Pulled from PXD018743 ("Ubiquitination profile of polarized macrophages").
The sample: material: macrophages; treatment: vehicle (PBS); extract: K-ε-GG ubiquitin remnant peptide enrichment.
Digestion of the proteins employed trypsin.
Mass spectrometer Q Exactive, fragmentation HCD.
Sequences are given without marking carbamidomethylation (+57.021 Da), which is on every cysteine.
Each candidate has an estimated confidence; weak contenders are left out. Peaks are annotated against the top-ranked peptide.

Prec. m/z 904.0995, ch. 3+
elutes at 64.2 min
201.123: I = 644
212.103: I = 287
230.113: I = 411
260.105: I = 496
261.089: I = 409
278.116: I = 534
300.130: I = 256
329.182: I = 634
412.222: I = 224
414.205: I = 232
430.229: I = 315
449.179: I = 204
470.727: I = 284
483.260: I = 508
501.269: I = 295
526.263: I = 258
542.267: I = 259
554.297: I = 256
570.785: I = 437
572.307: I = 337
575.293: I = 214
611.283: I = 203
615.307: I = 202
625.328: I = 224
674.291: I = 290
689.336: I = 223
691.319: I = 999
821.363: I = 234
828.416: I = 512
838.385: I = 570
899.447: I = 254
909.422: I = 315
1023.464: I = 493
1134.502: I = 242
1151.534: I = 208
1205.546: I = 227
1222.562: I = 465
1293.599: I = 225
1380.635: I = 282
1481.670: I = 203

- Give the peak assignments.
  278.116 y_2 +QM, 449.179 y_4 +GN, 691.319 y_5 +K(gg), 838.385 y_6 +F, 909.422 y_7 +A, 1023.464 y_8 +N, 1151.534 y_9 +Q, 1222.562 y_10 +A, 1293.599 y_11 +A, 1380.635 y_12 +S, 1481.670 y_13 +T, 201.123 b_2 +TV, 329.182 b_3 +Q, 430.229 b_4 +T, 501.269 b_5 +A, 572.307 b_6 +A, 828.416 b_9 +ANA, 899.447 b_10 +A, 260.105 y_2-18, 261.089 y_2-17, 674.291 y_5-17, 821.363 y_6-17, 1134.502 y_9-17, 1205.546 y_10-17, 412.222 b_4-18, 483.260 b_5-18, 554.297 b_6-18, 625.328 b_7-18, 212.103 QT-18 internal, 230.113 QT internal, 300.130 GNQ internal, 542.267 K(gg)GNQ internal, 575.293 NAFK(gg) internal

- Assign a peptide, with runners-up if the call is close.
  #1 TVQTAAANAASTAATSAAQNAFK(gg)GNQM - very strong, 99%

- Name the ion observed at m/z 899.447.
  That's b_10 at m/z 899.447, in other words the first 10 residues (TVQTAAANAA), charge 1+.

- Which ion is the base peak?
  The peak at m/z 691.319 is the ion y_5, which here means the last 5 residues (KGNQM), charge 1+.

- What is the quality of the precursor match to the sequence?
  theoretical_mz=904.0998; error=-0.4 ppm.

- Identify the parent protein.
  Secretory carrier-associated membrane protein 1 (Scamp1, Q8K021), residues 312 to 338.